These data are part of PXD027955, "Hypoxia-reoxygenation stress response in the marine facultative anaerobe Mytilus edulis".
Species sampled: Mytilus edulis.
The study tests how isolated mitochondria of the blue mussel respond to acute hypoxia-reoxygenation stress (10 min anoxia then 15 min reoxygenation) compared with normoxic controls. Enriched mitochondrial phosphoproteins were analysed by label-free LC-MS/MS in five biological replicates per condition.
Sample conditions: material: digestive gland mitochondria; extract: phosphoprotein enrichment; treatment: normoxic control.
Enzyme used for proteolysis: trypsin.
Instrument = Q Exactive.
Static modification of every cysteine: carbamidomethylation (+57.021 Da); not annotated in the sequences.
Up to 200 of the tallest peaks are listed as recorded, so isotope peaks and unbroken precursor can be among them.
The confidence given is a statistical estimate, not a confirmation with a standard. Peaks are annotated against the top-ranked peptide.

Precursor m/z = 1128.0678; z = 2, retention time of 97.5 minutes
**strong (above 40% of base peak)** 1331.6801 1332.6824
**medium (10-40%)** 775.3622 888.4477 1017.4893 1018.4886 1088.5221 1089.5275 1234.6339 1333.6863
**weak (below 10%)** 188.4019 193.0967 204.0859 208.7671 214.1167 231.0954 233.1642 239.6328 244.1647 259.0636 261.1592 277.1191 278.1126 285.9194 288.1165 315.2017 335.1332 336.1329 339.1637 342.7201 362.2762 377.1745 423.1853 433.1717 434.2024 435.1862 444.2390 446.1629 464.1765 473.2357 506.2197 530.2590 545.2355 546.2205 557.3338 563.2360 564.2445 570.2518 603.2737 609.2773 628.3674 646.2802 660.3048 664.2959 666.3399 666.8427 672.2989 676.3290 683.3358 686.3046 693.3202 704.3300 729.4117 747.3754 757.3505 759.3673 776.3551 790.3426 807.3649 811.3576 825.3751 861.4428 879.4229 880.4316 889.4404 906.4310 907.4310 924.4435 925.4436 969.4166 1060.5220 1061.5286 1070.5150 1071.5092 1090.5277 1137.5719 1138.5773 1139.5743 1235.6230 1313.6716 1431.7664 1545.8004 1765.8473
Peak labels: 1331.6801 = y13 | 1332.6824 = y13 M+1 | 1333.6863 = y13 M+2 | 1234.6339 = y12 | 906.4310 = b8-H2O | 244.1647 = y2 | 924.4435 = b8 | 1137.5719 = y11 | 907.4310 = b8-H2O M+1 | 335.1332 = internal GYN | 666.3399 = y13^2 | 1313.6716 = y13-H2O | 925.4436 = b8 M+1 | 729.4117 = y7 | 315.2017 = y3 | 434.2024 = internal GYNV | 473.2357 = b4-H2O | 1138.5773 = y11 M+1 | 261.1592 = b2 | 825.3751 = b7 | 693.3202 = b6-H2O | 807.3649 = b7-H2O | 1071.5092 = y20^2 | 603.2737 = internal PPGSTY | 464.1765 = internal EGYN | 530.2590 = b5-H2O | 666.8427 = y13^2 M+1 | 288.1165 = internal TEG | 1139.5743 = y11 M+2 | 506.2197 = internal PGSTY | 444.2390 = y4 | 231.0954 = internal TE | 557.3338 = y5 | 278.1126 = internal YN | 628.3674 = y6 | 435.1862 = internal FTEG | 233.1642 = a2 | 336.1329 = internal GYN M+1 | 339.1637 = internal PPGS | 214.1167 = internal NV
What it could be:
1. LFTEGYNVPPGSTYTAIEAPK (almost certain, 99%)
Modifications: none
Theoretical neutral mass: 2254.1158 Da
Neutral mass: 2254.121 Da
Order taken from the database: T3-N7, G11-Y14, P20-K21